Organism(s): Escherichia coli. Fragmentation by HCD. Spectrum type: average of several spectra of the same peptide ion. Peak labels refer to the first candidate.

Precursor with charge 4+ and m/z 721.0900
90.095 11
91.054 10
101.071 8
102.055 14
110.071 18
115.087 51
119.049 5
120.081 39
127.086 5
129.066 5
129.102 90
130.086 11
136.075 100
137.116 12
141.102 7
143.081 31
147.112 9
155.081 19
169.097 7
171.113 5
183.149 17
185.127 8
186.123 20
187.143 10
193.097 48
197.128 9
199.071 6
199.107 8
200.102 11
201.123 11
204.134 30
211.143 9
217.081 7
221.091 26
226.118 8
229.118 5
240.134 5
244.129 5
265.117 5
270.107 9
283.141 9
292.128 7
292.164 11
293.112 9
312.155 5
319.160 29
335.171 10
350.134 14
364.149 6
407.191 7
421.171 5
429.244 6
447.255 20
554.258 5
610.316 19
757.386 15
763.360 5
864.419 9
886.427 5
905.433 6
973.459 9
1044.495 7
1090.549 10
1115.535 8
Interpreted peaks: 147.112 is y1 +K, 204.134 is y2 +G, 319.160 is y3 +D, 447.255 is y4 +K, 610.316 is y5 +Y, 757.386 is y6 +F, 886.427 is y7 +E, 973.459 is y8 +S, 1044.495 is y9 +A, 1115.535 is y10 +A, 143.081 is b2 +AA, 200.102 is b3 +G, 129.102 is y1-H2O, 130.086 is y1-NH3, 186.123 is y2-H2O, 429.244 is y4-H2O, 115.087 is a2, 101.071 is internal-AG-CO, 129.066 is internal-AG, 171.113 is internal-LG, 185.127 is internal-LA, 193.097 is internal-GY-CO, 199.071 is internal-SE-H2O, 201.123 is internal-DI-CO, 217.081 is internal-SE, 221.091 is internal-GY, 229.118 is internal-DI, 244.129 is internal-KD, 265.117 is internal-YE-CO, 292.128 is internal-AGY, 292.164 is internal-YK, 293.112 is internal-YE, 350.134 is internal-GYE, 364.149 is internal-SEF, 407.191 is internal-YKD, 421.171 is internal-AGYE, 554.258 is internal-FYKD, 102.055 is immonium E, 120.081 is immonium F, 136.075 is immonium Y
Best match: AAGYELGK[+57.0215]DITLAM[+57.0215]DCAASEFYKDGK
Conf.: less likely
Other contenders: AAGYELGKDITLAM[+57.0215]D[+57.0215]CAASEFYKDGK - less likely; AAGYE[+57.0215]LGKDITLAM[+57.0215]DCAASEFYKDGK - less likely; AAGYELGKD[+57.0215]ITLAM[+57.0215]DCAASEFYKDGK - less likely